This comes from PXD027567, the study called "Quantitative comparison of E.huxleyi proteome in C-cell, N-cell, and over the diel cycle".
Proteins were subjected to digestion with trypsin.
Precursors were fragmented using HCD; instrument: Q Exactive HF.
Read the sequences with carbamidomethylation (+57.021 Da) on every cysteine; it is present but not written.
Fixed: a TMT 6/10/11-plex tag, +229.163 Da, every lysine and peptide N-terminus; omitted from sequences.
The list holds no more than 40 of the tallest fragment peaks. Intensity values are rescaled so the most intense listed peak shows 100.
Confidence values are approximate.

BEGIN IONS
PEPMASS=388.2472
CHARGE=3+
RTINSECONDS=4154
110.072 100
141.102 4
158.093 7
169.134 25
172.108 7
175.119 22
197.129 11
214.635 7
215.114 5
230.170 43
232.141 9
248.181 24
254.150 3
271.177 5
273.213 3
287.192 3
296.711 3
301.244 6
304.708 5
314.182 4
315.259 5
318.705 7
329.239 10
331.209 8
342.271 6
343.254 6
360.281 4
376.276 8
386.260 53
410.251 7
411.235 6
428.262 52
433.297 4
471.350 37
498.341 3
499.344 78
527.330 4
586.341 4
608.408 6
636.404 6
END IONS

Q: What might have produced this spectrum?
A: VGIHVPVGR
Match probability: 0.99
Lower-ranked matches: -

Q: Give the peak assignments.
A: 175.12 is y1, 232.14 is y2, 331.21 is y3, 428.26 is y4, 214.64 is y4^2+, 527.33 is y5, 329.24 is b1, 386.26 is b2, 499.34 is b3, 636.40 is b4, 318.71 is b4^2+, 158.09 is y1-NH3, 215.11 is y2-NH3, 314.18 is y3-NH3, 410.25 is y4-H2O, 411.24 is y4-NH3, 301.24 is a1, 471.35 is a3, 608.41 is a4, 169.13 is int VP-CO, 197.13 is int VP, 254.15 is int PVG, 110.07 is imm. H, 230.17 is tag ion

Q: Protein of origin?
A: Ferredoxin--nitrite reductase, chloroplastic (EMIHUDRAFT_428968, R1FSH3), residues 468 to 476 (other genes whose proteins hold it: 2).

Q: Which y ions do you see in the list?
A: y1, y2, y3, y4 and y5.